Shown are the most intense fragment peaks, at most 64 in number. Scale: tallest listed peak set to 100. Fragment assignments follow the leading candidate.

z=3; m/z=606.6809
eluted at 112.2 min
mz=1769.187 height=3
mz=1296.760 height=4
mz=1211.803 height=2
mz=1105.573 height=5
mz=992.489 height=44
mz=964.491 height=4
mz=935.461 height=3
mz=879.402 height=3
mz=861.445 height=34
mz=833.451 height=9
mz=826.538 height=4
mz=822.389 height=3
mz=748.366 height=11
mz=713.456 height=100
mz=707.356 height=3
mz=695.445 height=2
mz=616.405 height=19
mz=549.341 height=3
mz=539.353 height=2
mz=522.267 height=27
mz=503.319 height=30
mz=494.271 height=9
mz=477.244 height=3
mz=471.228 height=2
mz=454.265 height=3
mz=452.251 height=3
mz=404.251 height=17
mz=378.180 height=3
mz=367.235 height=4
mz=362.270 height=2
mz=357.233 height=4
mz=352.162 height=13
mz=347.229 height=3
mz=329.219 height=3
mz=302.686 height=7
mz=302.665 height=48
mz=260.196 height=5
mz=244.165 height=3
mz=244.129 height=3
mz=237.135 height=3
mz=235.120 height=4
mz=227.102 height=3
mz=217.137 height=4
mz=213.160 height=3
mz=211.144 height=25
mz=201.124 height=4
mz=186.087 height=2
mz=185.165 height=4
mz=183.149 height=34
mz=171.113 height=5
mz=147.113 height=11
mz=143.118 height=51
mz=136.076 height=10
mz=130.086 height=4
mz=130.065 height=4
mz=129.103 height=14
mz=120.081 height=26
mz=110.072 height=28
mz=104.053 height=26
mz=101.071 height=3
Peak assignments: 104.053 = immonium M | 110.072 = immonium H | 129.103 = y1-H2O | 130.086 = y1-NH3 | 143.118 = a2 | 147.113 = y1 | 171.113 = b2 | 183.149 = int IP-CO | 185.165 = int LV-CO | 201.124 = int SL | 211.144 = int IP | 213.160 = int LV | 227.102 = int PE | 235.120 = int HP | 237.135 = int VH | 244.129 = int VGS | 260.196 = y2 | 329.219 = y3-H2O | 347.229 = y3 | 352.162 = int DVH | 357.233 = y7²⁺ | 367.235 = int PLVG | 404.251 = y4 | 454.265 = int PLVGS | 471.228 = int PEIM | 477.244 = int HPEI | 494.271 = a5 | 503.319 = y5 | 522.267 = b5 | 616.405 = y6 | 695.445 = y7-H2O | 713.456 = y7 | 748.366 = b7 | 826.538 = y8 | 833.451 = a8 | 861.445 = b8 | 964.491 = a9 | 992.489 = b9 | 1105.573 = b10 | 1296.760 = y12
Rank 1: GIDVHPEIMIPLVGSLK
Assignment confidence: secure
PTMs: none | Calculated mass: 1817.0121 Da | Order not fixed by the main ion series: G1-I2, D3-H5, P6-E7

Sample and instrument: Experimental condition: organism: mouse gut metagenome; material: faeces. Digested with trypsin. Instrument and fragmentation method: Q Exactive HF, HCD.